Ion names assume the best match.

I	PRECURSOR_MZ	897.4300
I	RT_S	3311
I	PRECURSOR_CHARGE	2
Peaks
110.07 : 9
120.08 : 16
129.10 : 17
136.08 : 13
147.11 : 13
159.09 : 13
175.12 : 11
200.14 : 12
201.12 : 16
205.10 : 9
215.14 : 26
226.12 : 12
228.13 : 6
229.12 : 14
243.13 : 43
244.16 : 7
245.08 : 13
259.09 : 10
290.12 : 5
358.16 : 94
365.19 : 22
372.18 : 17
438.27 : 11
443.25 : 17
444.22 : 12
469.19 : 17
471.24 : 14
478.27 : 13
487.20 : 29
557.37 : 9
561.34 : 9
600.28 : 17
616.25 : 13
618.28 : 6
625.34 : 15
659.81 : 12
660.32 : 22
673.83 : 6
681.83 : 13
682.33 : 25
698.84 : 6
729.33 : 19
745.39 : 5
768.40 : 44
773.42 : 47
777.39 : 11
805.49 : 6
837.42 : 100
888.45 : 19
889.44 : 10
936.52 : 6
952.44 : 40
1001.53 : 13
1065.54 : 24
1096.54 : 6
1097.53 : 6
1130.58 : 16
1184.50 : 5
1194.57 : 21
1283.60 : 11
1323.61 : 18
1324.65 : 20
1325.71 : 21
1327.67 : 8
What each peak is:
147.11 y(1)
365.19 y(3)
478.27 y(4)
625.34 y(5)
837.42 y(7)
952.44 y(8)
1065.54 y(9)
1194.57 y(10)
1323.61 y(11)
243.13 b(2)
358.16 b(3)
471.24 b(4)
600.28 b(5)
729.33 b(6)
129.10 y(1)-H2O
200.14 y(2)-H2O
201.12 y(2)-NH3
561.34 y(5)-CH4SO
773.42 y(7)-CH4SO
888.45 y(8)-CH4SO
1001.53 y(9)-CH4SO
1130.58 y(10)-CH4SO
215.14 a(2)
443.25 a(4)
229.12 internal DL
245.08 internal ED
259.09 internal EE
372.18 internal LEE
487.20 internal EDLE
120.08 immonium F
Potential peptides:
1) IEDLEELDPDFIM(ox)AK, probability 0.99
Calculated monoisotopic mass: 1792.8441 Da
Intensity explained: 65%
Source protein: Eukaryotic translation initiation factor 3 subunit A (EIF3A, Q14152)
Location: 658-672

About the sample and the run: Derived from Homo sapiens. Fragmentation = HCD.